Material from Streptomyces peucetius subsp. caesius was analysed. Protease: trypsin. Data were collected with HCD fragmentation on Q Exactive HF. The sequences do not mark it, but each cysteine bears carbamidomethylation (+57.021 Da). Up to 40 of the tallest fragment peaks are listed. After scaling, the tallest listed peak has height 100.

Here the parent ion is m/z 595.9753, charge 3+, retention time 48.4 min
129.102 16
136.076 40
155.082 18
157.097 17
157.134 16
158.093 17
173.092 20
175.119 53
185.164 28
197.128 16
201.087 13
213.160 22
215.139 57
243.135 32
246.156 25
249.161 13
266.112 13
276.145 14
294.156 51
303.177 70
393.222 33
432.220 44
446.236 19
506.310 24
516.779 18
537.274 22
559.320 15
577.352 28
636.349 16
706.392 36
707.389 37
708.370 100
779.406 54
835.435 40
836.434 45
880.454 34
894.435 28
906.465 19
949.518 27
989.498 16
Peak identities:
- a2, 129.102
- immonium Y, 136.076
- int(AT-18), 155.082
- b2, 157.097
- y1-17, 158.093
- int(AT), 173.092
- y1, 175.119
- int(VL-28), 185.164
- int(AE), 201.087
- int(VL), 213.160
- y2, 246.156
- b3-18, 276.145
- b3, 294.156
- y3, 303.177
- b4, 393.222
- y4, 432.220
- b5, 506.310
- b6, 577.352
- b7, 706.392
- y6, 708.370
- y7, 779.406
- b8, 835.435
- y8, 880.454
- b9, 906.465
- b10-18, 989.498
Candidate: GVHVLAEEATALYEGAR
Conf.: secure
Molecular formula: C78H124N22O26 | Precursor error: -0.9 ppm | Intensity explained: 69% | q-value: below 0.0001